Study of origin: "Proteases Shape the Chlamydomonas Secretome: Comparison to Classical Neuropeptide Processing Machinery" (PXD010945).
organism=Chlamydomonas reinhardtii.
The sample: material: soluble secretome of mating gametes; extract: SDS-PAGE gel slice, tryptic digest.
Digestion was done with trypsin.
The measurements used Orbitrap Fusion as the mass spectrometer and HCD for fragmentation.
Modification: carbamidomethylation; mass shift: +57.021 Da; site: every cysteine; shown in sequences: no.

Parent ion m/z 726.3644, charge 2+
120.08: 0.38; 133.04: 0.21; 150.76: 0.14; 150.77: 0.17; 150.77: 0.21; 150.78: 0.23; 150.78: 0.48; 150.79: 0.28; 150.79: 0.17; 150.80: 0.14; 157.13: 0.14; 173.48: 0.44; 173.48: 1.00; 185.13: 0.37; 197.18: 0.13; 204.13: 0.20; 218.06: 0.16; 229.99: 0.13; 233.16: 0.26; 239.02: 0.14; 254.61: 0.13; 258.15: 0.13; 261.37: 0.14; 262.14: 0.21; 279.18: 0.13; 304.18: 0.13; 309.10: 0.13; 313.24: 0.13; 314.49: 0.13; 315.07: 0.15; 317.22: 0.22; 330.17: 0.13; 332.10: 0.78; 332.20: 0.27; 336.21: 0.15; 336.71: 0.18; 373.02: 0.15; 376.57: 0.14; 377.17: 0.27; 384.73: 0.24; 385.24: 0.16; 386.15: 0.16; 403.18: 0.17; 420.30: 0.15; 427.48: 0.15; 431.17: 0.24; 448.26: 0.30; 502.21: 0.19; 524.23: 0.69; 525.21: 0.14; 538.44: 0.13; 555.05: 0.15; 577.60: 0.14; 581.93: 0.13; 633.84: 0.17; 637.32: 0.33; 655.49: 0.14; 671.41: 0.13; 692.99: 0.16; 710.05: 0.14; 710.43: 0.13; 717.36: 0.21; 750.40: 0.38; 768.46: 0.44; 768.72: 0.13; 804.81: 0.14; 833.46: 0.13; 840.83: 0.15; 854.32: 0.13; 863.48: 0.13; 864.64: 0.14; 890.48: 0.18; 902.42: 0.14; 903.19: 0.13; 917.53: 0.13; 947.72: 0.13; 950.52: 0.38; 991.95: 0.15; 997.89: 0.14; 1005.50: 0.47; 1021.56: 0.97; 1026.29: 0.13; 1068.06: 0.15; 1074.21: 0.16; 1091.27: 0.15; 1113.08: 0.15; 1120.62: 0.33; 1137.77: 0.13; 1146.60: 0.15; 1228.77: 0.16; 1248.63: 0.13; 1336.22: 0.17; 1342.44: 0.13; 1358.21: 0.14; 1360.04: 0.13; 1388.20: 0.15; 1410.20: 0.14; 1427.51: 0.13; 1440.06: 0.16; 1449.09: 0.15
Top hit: CGNVASILIFDDK (99%)
Modified residues: only the fixed ones
Matched intensity: 31%
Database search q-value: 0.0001
Protein's organism: Chlamydomonas reinhardtii
Observed mass: 1450.714 Da
Order taken from the database: C1-G2, D12-K13
Ions assigned:
262.14 → y2
377.17 → y3
524.23 → y4
637.32 → y5
750.40 → y6
863.48 → y7
950.52 → y8
1021.56 → y9
1120.62 → y10
218.06 → b2
332.10 → b3
431.17 → b4
502.21 → b5
315.07 → b3-NH3
133.04 → a1
403.18 → a4
717.36 → parent-H2O^2
258.15 → int. VAS
385.24 → int. ASIL
120.08 → Imm-F
Likely co-fragmented peptide: IAFLDGNTAVMLGK/2 at m/z 725.39, with b2 185.13, y2 204.13, y3 317.22, b3 332.20, y4 448.26, y8 833.46, y9 890.48, y10 1005.50